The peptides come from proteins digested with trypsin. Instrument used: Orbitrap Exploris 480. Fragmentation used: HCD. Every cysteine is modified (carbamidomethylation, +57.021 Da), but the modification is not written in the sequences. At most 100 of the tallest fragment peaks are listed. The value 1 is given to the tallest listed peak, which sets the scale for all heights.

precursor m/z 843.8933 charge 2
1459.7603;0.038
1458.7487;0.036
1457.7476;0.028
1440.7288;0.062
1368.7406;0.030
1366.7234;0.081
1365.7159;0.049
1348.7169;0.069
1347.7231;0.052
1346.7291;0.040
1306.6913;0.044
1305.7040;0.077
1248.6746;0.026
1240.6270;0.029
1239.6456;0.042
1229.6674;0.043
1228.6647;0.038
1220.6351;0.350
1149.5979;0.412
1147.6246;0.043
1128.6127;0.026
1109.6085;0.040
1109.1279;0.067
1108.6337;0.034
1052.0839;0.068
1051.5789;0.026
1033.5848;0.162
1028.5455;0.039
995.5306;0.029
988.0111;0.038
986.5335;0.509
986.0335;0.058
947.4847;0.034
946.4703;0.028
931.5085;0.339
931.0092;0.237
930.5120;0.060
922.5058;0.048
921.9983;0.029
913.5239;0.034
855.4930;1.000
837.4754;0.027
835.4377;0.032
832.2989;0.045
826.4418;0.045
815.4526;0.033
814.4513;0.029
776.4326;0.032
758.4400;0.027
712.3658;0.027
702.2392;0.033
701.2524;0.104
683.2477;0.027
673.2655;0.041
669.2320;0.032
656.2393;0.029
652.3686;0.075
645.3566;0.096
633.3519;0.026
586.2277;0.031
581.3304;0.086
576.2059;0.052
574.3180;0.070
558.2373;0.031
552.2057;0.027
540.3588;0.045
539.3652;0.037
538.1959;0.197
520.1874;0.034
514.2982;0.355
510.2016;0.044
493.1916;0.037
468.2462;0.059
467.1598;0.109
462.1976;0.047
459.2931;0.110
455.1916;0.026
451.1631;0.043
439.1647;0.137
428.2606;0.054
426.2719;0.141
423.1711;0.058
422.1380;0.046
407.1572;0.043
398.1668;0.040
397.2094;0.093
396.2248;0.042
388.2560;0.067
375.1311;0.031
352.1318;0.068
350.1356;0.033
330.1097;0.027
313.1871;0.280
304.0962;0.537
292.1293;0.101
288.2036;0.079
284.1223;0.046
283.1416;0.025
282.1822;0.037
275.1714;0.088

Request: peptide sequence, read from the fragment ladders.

The precursor at m/z 843.8933 with charge 2+ has a neutral mass of 1685.772 Da.

y series from the C-terminal end, starting value H2O + H+ (19.018):
y 275.1714: +256.1536 = a gap that fits K + Q (order open)
y 388.2560: +113.0846 = L/I
y 459.2931: +71.0371 = A
y 574.3180: +115.0249 = D
y 645.3566: +71.0386 = A
y 758.4400: +113.0834 = L/I
y 855.4930: +97.0530 = P
y 986.5335: +131.0405 = M
y 1149.5979: +163.0644 = Y
y 1220.6351: +71.0372 = A
y 1440.7288: +220.0937 = a gap that fits G + Y (order open)
From the last y ion to the whole peptide (MH+): 246.05 = a gap that fits D + M (order open)

b series from the N-terminal end, starting value H+ (1.007):
b 304.0962: +303.0889 = a stretch that the mass alone does not identify
b 467.1598: +163.0636 = Y
b 538.1959: +71.0361 = A
b 832.2989: +294.1030 = a gap that fits F + M(+15.99), or M + Y (order open)

Joining the ladders at b 304.0962 and y 1440.7288: 57.04 = G

These steps get as far as {246.05}GYAYMPLADAL{256.1536}, leaving the gaps open. Read L as L or I.

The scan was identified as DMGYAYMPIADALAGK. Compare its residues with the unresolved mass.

The gap of 246.05 is DM, calculated 246.067.
The gap of 256.1536 is AGK, calculated 256.154.
Peptide mass: 1685.779 Da (calculated).

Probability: 99%
Identified fragments: 275.1714 y3, 388.2560 y4, 459.2931 y5, 574.3180 y6, 645.3566 y7, 758.4400 y8, 855.4930 y9, 986.5335 y10, 1149.5979 y11, 1220.6351 y12, 1440.7288 y14, 304.0962 b3, 467.1598 b4, 538.1959 b5, 832.2989 b7, 837.4754 y9-H2O, 520.1874 b5-H2O, 683.2477 b6-H2O, 439.1647 a4, 510.2016 a5, 282.1822 int. PIA, 292.1293 int. GYA, 313.1871 int. ALAG, 352.1318 int. MGY, 397.2094 int. PIAD, 423.1711 int. MGYA, 455.1916 int. GYAY, 468.2462 int. PIADA, 581.3304 int. PIADAL